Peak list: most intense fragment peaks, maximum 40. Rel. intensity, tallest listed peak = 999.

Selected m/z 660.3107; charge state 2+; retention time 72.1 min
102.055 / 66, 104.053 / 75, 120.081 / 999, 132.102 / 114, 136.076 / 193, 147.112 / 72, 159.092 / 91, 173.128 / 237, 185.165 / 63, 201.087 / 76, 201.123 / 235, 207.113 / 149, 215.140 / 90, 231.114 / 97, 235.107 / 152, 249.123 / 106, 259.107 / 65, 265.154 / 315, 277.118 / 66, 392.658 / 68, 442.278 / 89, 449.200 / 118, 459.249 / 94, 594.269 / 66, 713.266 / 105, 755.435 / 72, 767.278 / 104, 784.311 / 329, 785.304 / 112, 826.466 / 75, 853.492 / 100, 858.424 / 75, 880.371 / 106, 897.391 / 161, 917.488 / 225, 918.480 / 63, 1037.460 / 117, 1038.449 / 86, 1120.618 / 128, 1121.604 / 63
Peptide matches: {"NPEENEAIASFV": "90%"}
Elemental formula: C57H86N14O22
Calculated monoisotopic mass: 1318.6041 Da
Mass error: +2.1 ppm
Backbone bonds with an ion: 4 of 11
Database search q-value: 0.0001
Measured neutral mass: 1318.607 Da
Specificity: one end was not made by the enzyme
Order not shown by the fragments: N1-E6, A9-S10, F11-V12
Interpreted peaks: 102.06: imm(E); 120.08: imm(F); 201.09: internal EA; 207.11: internal SF-CO; 235.11: internal SF; 265.15: y2; 713.27: b6; 767.28: b7-NH3; 784.31: b7; 880.37: b8-NH3; 897.39: b8; 1037.46: b10-H2O; 1038.45: b10-NH3

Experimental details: The sample derives from Homo sapiens. Global proteomics of tracheal aspirate and plasma from intubated extremely premature infants with lung injury, to find the composition and origin of lung fluid proteins and candidate biomarkers of later respiratory outcome. This deposit contains tracheal aspirate and plasma runs from different infants. Recorded for this sample: material: tracheal aspirate; clinical group: intubated premature infant with lung injury. enzyme=trypsin. Precursors were fragmented using HCD; instrument: Q Exactive.